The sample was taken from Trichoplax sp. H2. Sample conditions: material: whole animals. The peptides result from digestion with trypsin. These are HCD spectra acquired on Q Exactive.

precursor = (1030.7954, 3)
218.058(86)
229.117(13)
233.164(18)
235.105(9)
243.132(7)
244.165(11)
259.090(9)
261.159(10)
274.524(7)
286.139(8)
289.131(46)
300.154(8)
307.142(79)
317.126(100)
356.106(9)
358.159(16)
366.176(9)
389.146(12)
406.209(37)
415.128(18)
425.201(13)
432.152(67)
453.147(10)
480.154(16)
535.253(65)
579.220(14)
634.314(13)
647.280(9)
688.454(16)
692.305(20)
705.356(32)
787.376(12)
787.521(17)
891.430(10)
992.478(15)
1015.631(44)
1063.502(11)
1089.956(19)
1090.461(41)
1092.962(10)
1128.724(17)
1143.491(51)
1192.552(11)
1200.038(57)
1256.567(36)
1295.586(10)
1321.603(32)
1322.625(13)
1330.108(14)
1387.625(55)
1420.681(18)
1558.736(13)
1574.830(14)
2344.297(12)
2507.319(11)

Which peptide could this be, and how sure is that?
C(cam)GVDFLIC(cam)EYFEHVEEATWAVEVC(cam)K (confidence 0.99)

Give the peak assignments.
ion	m/z
b3	317.126
b2	218.058
y2	307.142
b4	432.152
y4	535.253
y19++	1200.038
y22++	1387.625
y18++	1143.491
a3	289.131
y3	406.209
y20++	1256.567
y11	1321.603
y6	705.356
b6	692.305
y12	1420.681
int FL-CO	233.164
int VEE	358.159
y8	992.478
y21++	1330.108
b5	579.220
int VE	229.117
y5	634.314
int EVC(cam)	389.146
b7-H2O	787.376
y10	1192.552
int FL	261.159
y7	891.430
int EE	259.090
int EHV	366.176
int AVE	300.154

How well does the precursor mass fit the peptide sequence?
The error is +1.1 ppm relative to the theoretical m/z of 1030.7942.

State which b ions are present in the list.
b2, b3, b4, b5 and b6.

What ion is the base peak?
m/z 317.126 is identified as b3, representing the first 3 residues (CGV), charge 1+.